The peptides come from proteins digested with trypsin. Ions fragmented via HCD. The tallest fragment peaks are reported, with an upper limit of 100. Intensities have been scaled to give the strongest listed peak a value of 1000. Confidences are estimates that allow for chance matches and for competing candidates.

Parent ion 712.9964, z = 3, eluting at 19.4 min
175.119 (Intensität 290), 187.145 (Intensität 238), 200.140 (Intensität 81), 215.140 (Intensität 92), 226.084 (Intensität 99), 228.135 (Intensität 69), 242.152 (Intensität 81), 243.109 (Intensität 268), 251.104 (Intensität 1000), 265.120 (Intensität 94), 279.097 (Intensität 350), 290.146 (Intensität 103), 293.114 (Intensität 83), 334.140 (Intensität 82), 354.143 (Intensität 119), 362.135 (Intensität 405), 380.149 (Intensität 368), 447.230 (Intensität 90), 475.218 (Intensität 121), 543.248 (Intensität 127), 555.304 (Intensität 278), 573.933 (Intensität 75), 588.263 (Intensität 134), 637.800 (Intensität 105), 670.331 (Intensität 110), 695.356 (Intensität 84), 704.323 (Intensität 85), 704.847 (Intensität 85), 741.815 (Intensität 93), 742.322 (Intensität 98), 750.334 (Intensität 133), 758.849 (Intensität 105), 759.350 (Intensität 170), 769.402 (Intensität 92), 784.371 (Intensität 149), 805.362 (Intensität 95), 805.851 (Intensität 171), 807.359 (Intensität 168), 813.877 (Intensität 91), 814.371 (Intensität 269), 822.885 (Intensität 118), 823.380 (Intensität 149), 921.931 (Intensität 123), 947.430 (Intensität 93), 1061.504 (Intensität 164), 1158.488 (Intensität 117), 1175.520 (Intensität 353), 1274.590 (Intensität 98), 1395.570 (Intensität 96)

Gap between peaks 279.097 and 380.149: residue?
The gap is 101.052, which matches threonine (T), residue mass 101.048.

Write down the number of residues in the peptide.
It contains 17 residues.

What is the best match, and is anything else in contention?
DYTLQNQVNNYNDHKDR
Match confidence: 0.99

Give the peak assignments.
ion	m/z
y1+	175.119
y2+	290.146
y4+	555.304
y5+	670.331
y6+	784.371
y7+	947.430
y9+	1175.520
y9++	588.263
y10+	1274.590
y10++	637.800
y12++	758.849
y13++	822.885
b2+	279.097
b3+	380.149
y9-NH3+	1158.488
y12-NH3++	750.334
y13-H2O++	813.877
y13-NH3++	814.371
b3-H2O+	362.135
b4-H2O+	475.218
a2+	251.104
int TL-CO	187.145
int QV-CO	200.140
int TL	215.140
int QV	228.135
int LQ	242.152
int QN	243.109
int YT	265.120
y12++ M+1	759.350
y13++ M+1	823.380

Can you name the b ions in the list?
b2 and b3.

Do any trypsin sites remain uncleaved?
Yes, 1: after K15.

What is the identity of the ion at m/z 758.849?
m/z: 758.849 | Ion: y12++ | Description: the last 12 residues (NQVNNYNDHKDR), charge 2+

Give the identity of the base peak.
m/z 251.104 is assigned as a2+, that is, the first 2 residues (DY), charge 1+, minus CO.